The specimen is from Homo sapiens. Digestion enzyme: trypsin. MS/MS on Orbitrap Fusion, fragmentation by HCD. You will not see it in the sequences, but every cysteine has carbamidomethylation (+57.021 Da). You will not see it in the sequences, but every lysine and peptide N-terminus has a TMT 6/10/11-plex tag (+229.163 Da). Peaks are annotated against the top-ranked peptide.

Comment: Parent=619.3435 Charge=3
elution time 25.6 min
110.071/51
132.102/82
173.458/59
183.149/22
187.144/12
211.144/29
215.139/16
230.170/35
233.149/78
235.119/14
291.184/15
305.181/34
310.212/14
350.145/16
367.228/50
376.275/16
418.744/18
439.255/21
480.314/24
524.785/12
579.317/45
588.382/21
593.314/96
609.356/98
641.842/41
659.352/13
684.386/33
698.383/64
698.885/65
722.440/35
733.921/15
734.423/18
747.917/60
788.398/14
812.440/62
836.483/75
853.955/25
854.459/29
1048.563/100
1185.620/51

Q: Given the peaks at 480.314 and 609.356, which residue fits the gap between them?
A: Spacing 129.042 -> glutamate (E), residue mass 129.043.

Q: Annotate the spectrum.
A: 132.102 = y1 +L; 233.149 = y2 +T; 367.228 = b1 +H; 480.314 = b2 +L; 609.356 = b3 +E; 305.181 = b3²⁺; 722.440 = b4 +I; 836.483 = b5 +N; 418.744 = b5²⁺; 1048.563 = b7 +PD; 524.785 = b7²⁺; 1185.620 = b8 +H; 593.314 = b8²⁺; 641.842 = b9²⁺ +P; 698.383 = b10²⁺ +I; 747.917 = b11²⁺ +V; 812.440 = b12²⁺ +E; 215.139 = y2-H2O; 853.955 = b13-H2O²⁺; 183.149 = internal PI-CO; 211.144 = internal PI; 235.119 = internal HP; 310.212 = internal PIV; 350.145 = internal PDH; 439.255 = internal PIVE; 659.352 = internal PDHPIV; 110.071 = immonium H; 230.170 = tag ion; 698.885 = b10²⁺ isotope; 854.459 = b13-H2O²⁺ isotope

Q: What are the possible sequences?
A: HLEINPDHPIVETL
Assignment confidence: almost certain
Other contenders: none

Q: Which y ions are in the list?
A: y1 and y2.

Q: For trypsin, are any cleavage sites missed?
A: No, none.